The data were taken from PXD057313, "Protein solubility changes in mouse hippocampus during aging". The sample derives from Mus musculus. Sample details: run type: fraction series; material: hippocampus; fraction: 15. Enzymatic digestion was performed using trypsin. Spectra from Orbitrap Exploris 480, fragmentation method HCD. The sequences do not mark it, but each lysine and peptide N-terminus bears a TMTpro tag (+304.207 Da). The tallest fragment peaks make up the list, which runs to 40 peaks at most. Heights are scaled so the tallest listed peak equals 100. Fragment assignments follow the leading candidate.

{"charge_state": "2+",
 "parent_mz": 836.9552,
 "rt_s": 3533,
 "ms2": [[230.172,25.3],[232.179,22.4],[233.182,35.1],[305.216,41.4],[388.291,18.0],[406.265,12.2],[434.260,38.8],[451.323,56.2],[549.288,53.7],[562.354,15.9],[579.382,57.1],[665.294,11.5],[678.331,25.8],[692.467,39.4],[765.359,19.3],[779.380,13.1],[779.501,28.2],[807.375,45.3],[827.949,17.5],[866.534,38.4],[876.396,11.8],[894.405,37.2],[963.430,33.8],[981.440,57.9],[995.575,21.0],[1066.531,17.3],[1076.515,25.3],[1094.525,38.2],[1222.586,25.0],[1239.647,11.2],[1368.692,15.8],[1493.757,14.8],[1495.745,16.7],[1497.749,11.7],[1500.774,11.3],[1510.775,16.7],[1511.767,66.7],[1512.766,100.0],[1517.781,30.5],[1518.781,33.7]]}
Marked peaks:
ion	m/z
intact tag	305.216
a1	406.265
b1	434.260
y1	451.323
b2	549.288
y2-17	562.354
y2	579.382
b3	678.331
y3	692.467
a4	779.380
y4	779.501
b4	807.375
parent-18(2+)	827.949
y5	866.534
b5-18	876.396
b5	894.405
b6-18	963.430
b6	981.440
y6	995.575
a7	1066.531
b7-18	1076.515
b7	1094.525
b8	1222.586
y8	1239.647
Top hit: EDEESSIQK
Probability: 0.99
Competing matches: none
PTMs: only the fixed ones | Elemental formula: C58[13C]14H119N13[15N]4O27 | Explained intensity: 63% | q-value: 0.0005 | Source protein: Chromodomain-helicase-DNA-binding protein 8 (Chd8, Q09XV5) | Species: Mus musculus | Precursor neutral mass: 1671.896 Da